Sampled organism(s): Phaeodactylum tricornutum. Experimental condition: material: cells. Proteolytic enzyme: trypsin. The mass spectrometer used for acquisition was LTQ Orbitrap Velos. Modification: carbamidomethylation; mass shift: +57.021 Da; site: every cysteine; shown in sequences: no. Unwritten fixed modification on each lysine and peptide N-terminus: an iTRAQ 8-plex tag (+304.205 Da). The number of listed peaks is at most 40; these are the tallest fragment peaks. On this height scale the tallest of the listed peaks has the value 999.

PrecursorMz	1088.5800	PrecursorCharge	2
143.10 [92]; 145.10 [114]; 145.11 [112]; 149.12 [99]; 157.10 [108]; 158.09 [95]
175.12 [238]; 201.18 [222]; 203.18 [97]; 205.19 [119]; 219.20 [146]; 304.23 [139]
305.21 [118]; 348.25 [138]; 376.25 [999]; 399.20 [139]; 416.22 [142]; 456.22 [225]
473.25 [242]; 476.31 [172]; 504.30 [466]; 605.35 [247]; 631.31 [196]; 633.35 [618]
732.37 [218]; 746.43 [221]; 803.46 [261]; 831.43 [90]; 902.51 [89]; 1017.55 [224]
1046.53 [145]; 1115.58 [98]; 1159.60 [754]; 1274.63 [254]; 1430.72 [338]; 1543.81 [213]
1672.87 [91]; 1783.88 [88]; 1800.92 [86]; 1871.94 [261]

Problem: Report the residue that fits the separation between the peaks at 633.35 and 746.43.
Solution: gap=113.08; residue=leucine or isoleucine (L/I); residue mass=113.08

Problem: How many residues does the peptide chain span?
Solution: A total of 19 residues.

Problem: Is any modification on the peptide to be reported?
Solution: No, none to report.

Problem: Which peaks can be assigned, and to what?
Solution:
b1 376.25
y12 1159.60
b3 633.35
b2 504.30
y15 1430.72
b5 803.46
y13 1274.63
a3 605.35
y5 473.25
y1 175.12
y5-NH3 456.22
b7 1017.55
b4 746.43
y8 732.37
y16 1543.81
y7 631.31
a2 476.31
y11 1046.53
y4 416.22
y4-NH3 399.20
a1 348.25
GV internal 157.10
y1-NH3 158.09
y17 1672.87
y9 831.43
b6 902.51
y18-NH3 1783.88
y18 1800.92

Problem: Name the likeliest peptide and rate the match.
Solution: AQELGVDLNTVTGTGPSGR
Probability correct: 99%
Alternative assignments: none close

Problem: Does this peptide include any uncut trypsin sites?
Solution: Count: 0.

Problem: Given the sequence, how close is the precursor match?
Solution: Since the calculated m/z is 1088.5792, the error works out to +0.7 ppm.